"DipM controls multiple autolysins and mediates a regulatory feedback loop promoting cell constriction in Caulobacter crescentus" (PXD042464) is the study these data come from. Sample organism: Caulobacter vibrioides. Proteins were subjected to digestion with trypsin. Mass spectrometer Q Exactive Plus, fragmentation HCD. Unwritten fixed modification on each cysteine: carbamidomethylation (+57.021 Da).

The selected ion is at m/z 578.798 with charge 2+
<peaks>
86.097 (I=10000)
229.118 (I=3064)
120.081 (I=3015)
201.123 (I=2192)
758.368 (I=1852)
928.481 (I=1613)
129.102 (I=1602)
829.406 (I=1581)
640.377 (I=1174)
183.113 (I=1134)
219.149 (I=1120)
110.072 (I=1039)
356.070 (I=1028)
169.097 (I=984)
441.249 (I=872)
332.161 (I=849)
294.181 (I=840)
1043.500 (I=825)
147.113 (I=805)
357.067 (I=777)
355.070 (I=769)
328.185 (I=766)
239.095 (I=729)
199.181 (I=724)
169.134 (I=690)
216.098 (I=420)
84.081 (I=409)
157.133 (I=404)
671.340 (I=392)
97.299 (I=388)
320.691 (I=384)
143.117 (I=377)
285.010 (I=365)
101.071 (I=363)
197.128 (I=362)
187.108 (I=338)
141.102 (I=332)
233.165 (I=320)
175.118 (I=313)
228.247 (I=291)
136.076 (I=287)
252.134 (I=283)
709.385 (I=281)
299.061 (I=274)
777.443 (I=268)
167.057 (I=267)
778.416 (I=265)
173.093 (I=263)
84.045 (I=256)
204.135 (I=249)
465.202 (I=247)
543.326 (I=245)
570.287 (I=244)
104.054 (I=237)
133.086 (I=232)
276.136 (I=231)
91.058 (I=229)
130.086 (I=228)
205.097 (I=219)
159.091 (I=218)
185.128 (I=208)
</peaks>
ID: LDVASTEFFK
Reliability: 99%
Modified residues: none | Elemental formula: C54H81N11O17 | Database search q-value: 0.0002 | Protein: Enolase (eno, B8GW68) | Peptide ends: one end was not made by the enzyme
Annotated peaks: 84.05 = imm E-18 | 84.08 = imm K-17 | 86.10 = imm L/I | 120.08 = imm F | 129.10 = y1-18 | 130.09 = y1-17 | 147.11 = y1 | 201.12 = a2 | 229.12 = b2 | 294.18 = y2 | 328.19 = b3 | 441.25 = y3 | 570.29 = y4 | 671.34 = y5 | 758.37 = y6 | 829.41 = y7 | 928.48 = y8 | 1043.50 = y9